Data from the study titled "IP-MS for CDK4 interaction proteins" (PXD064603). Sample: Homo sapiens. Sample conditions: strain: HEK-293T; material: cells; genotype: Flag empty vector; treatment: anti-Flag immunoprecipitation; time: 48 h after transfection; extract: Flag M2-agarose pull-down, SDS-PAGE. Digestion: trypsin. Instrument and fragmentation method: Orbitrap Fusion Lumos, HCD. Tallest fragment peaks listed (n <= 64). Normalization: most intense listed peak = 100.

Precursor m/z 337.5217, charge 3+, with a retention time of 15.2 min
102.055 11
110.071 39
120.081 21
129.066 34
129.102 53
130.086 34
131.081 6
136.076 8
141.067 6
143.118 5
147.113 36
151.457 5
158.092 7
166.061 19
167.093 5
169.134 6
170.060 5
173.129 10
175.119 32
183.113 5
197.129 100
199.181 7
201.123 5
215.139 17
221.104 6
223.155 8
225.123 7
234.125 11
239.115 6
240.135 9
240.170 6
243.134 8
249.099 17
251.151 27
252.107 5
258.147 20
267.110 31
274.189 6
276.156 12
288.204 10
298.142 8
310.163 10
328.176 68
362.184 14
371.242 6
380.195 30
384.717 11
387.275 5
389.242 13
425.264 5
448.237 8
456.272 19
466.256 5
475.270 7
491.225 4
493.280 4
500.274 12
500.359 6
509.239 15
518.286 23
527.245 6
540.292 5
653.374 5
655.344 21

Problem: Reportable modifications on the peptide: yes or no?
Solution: Nope.

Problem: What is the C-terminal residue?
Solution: K (lysine).

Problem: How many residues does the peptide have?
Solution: The peptide has 8 residues.

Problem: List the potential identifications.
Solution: EIIHELEK
Confidence in the match: confident
Also possible: none

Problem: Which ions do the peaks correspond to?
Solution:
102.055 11 a1
110.071 39 immonium H
120.081 21 unknown
129.066 34 unknown
129.102 53 y1-H2O
130.086 34 y1-NH3
131.081 6 unknown
136.076 8 unknown
141.067 6 unknown
143.118 5 unknown
147.113 36 y1
151.457 5 unknown
158.092 7 unknown
166.061 19 unknown
167.093 5 unknown
169.134 6 unknown
170.060 5 unknown
173.129 10 unknown
175.119 32 unknown
183.113 5 unknown
197.129 100 unknown
199.181 7 unknown
201.123 5 unknown
215.139 17 a2
221.104 6 unknown
223.155 8 unknown
225.123 7 b2-H2O
234.125 11 unknown
239.115 6 unknown
240.135 9 unknown
240.170 6 unknown
243.134 8 b2
249.099 17 unknown
251.151 27 unknown
252.107 5 unknown
258.147 20 y2-H2O
267.110 31 unknown
274.189 6 unknown
276.156 12 y2
288.204 10 unknown
298.142 8 unknown
310.163 10 unknown
328.176 68 y5++
362.184 14 internal IHE-H2O
371.242 6 unknown
380.195 30 internal IHE
384.717 11 y6++
387.275 5 unknown
389.242 13 y3
425.264 5 unknown
448.237 8 unknown
456.272 19 unknown
466.256 5 unknown
475.270 7 b4-H2O
491.225 4 unknown
493.280 4 b4
500.274 12 y4-H2O
500.359 6 unknown
509.239 15 internal HELE
518.286 23 y4
527.245 6 unknown
540.292 5 unknown
653.374 5 unknown
655.344 21 y5